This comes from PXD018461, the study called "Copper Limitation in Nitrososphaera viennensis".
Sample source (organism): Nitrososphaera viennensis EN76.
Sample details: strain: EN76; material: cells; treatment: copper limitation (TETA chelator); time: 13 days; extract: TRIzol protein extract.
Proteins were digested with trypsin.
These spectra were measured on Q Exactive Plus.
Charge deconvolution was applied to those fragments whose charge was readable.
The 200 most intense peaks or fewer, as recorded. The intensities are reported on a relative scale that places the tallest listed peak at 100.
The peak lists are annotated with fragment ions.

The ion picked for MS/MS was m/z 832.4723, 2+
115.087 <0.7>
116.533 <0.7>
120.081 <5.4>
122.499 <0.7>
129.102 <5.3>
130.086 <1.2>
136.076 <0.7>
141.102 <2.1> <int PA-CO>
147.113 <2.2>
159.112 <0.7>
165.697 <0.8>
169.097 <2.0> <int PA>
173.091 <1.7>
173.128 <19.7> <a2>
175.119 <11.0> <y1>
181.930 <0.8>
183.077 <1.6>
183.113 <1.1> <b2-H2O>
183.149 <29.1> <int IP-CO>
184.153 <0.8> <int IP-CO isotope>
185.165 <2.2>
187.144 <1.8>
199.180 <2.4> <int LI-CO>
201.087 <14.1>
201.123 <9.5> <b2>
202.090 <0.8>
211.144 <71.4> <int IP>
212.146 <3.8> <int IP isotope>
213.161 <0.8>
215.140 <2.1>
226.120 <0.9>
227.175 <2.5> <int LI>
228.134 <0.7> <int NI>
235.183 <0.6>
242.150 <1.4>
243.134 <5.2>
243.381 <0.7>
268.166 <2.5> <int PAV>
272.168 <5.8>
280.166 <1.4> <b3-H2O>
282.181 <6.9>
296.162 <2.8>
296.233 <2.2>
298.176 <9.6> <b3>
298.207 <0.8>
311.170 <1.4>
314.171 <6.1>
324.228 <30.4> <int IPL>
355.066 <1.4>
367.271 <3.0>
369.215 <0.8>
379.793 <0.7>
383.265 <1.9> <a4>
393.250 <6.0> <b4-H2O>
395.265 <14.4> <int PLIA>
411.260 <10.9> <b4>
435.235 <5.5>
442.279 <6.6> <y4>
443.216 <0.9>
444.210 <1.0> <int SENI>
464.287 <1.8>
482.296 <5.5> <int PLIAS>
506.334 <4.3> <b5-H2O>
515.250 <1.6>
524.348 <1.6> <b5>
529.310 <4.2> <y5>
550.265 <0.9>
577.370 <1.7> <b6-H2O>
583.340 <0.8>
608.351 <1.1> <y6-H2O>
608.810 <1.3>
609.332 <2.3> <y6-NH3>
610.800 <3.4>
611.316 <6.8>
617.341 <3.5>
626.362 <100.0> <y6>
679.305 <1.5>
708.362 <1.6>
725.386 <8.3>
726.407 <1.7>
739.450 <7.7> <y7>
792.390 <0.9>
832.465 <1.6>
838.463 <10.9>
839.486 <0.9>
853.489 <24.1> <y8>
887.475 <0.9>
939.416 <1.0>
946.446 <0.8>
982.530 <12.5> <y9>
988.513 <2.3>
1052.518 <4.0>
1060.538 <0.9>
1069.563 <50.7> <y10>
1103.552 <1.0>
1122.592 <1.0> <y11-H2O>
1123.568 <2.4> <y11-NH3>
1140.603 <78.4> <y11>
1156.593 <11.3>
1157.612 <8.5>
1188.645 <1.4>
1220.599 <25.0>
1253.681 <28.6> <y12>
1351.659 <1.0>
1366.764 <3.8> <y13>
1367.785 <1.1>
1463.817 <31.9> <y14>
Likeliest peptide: SIPLIASENIPSPAVR, probability 99%
PTMs: none | Formula: C74H126N20O23 | Calculated monoisotopic mass: 1662.9305 Da | Share of listed intensity explained: 75% | Bonds covered: 12 of 15 | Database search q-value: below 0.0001 | Source protein: Serine hydroxymethyltransferase (glyA, A0A060HMT8) | Protein positions: 43-58 | Taxon: Nitrososphaera viennensis | Order not shown by the fragments: S1-I2, P13-V15